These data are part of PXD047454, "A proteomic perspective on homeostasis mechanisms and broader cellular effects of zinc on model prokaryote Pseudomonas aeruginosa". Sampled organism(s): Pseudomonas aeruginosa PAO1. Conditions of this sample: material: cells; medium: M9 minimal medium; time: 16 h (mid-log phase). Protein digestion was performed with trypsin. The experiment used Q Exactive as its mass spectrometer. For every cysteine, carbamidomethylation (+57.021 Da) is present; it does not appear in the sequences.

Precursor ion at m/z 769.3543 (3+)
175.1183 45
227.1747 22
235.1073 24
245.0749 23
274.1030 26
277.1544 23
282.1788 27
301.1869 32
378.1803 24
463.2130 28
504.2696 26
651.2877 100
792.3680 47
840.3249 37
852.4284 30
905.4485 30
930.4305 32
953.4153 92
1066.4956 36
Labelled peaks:
175.1183: y1
651.2877: y6
840.3249: b7
953.4153: b8
1066.4956: b9
930.4305: y9-CH4SO
227.1747: int. LL
245.0749: int. DE
Candidate peptides:
1. LCDEHNALLVFDEVQSGM[Oxidation]GR - 90%
PTMs: oxidation on M18
Molecular formula: C96H152N28O34S2
Calculated monoisotopic mass: 2305.0467 Da
Bond coverage: 5 of 19
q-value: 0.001
Protein match: Succinylornithine transaminase/acetylornithine aminotransferase (aruC, O30508)
Position in protein: 215-234
Measured neutral mass: 2305.041 Da